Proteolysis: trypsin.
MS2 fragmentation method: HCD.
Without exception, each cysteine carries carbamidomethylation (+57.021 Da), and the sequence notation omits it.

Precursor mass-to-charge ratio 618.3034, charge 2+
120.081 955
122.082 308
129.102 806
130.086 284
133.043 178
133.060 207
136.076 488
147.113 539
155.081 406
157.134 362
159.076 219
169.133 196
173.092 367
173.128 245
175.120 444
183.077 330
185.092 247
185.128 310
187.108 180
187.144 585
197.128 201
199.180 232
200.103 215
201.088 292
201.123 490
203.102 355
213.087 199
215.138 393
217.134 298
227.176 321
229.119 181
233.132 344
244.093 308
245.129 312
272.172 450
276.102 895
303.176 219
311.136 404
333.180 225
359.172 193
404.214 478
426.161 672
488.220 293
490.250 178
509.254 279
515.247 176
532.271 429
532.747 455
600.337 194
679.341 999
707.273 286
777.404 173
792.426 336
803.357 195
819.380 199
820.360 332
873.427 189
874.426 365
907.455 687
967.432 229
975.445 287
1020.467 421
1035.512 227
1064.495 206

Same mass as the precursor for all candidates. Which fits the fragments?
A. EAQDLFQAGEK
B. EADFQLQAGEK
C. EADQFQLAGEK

Option: A; peptide: EAQDLFQAGEK.

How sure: very likely, 90%
Fragment ions: {"F immonium": 120.081, "y1-H2O": 129.102, "y1-NH3": 130.086, "y1": 147.113, "a2": 173.092, "b2-H2O": 183.077, "b2": 201.088, "b3-H2O": 311.136, "y3": 333.180, "y4": 404.214, "b4-H2O": 426.161, "y9-H2O^2": 509.254, "y5-NH3": 515.247, "y5": 532.271, "y6": 679.341, "y7": 792.426, "y8": 907.455, "y9": 1035.512}